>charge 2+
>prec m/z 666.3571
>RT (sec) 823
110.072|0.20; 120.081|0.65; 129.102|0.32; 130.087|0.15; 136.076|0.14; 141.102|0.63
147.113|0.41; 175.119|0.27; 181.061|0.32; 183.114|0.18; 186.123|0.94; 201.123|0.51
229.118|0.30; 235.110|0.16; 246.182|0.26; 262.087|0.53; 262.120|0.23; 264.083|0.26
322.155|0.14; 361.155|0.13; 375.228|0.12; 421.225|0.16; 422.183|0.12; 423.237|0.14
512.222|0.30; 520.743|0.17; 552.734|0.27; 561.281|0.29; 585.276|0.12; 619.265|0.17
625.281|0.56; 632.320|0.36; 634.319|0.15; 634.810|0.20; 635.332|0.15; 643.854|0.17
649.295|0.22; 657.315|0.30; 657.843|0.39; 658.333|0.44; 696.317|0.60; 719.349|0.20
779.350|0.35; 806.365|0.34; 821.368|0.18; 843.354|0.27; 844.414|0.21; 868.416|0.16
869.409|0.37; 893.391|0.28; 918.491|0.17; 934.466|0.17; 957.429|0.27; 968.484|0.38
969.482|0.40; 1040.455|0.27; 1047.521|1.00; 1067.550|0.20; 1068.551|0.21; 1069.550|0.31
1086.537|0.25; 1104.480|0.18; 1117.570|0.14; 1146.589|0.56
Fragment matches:
ion	m/z
y1 +K	147.113
y2 +V	246.182
y3 +E	375.228
y8	918.491
y9 +E	1047.521
y10 +V	1146.589
b7	844.414
b9 +IE	1086.537
y1-H2O	129.102
y1-NH3	130.087
precursor-NH3++	657.843
Peptide call: K[Carbamidomethyl]VESDEVIEVK
Estimated confidence: toss-up, 50%
Next best: [Carbamidomethyl]-KVESDEVIEVK - toss-up, 40%
These differ only in where the modification sits.
Observed mass: 1330.700 Da

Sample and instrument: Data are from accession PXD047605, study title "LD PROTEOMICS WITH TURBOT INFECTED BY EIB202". The sample was prepared from Scophthalmus maximus. Experimental condition: material: liver lipid droplets; time: 48 hours post-injection; treatment: PBS injection (control). Enzymatic digestion was performed using trypsin. Instrument: Q Exactive HF, HCD.